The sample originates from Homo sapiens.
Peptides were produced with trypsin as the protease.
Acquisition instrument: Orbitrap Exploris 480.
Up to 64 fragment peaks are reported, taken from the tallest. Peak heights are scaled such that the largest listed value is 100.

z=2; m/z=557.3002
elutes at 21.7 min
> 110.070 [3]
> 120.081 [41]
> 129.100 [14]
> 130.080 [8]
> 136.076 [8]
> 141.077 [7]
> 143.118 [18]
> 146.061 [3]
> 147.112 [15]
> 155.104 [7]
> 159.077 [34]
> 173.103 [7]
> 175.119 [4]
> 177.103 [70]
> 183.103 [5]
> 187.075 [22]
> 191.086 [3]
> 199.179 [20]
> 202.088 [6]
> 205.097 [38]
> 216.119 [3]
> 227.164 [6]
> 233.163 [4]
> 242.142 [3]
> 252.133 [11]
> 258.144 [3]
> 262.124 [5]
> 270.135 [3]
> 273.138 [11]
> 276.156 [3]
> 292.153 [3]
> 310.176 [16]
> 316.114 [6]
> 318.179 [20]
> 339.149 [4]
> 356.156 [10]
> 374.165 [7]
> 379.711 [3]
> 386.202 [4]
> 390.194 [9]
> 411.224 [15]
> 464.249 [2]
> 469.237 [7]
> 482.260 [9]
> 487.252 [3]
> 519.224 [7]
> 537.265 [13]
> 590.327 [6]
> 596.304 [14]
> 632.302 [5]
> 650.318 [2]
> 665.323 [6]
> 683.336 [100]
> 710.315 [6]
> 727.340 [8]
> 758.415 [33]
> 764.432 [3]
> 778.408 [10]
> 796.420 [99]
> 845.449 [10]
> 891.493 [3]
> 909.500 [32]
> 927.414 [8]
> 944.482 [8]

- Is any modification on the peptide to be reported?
  No modification to report.

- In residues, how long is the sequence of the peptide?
  10 residues long.

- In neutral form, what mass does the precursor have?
  By the relation M = (m/z − 1.00728) × 2, M is 1112.586 Da.

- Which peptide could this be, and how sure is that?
  GFIISNATYK, probability 0.99

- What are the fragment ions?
    683.34 y6
  796.42 y7
  177.10 a2
  120.08 imm(F)
  205.10 b2
  909.50 y8
  318.18 b3
  310.18 y2
  147.11 y1
  411.22 y3
  596.30 y5
  778.41 y7-H2O
  482.26 y4
  136.08 imm(Y)
  374.17 internal-SNAT
  665.32 y6-H2O
  386.20 internal-ISNA
  891.49 y8-H2O
  464.25 y4-H2O

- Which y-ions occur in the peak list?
  y1, y2, y3, y4, y5, y6, y7 and y8.

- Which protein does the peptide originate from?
  Vascular endothelial growth factor receptor 1 (FLT1, P17948), residues 191 to 200.

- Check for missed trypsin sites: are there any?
  Zero.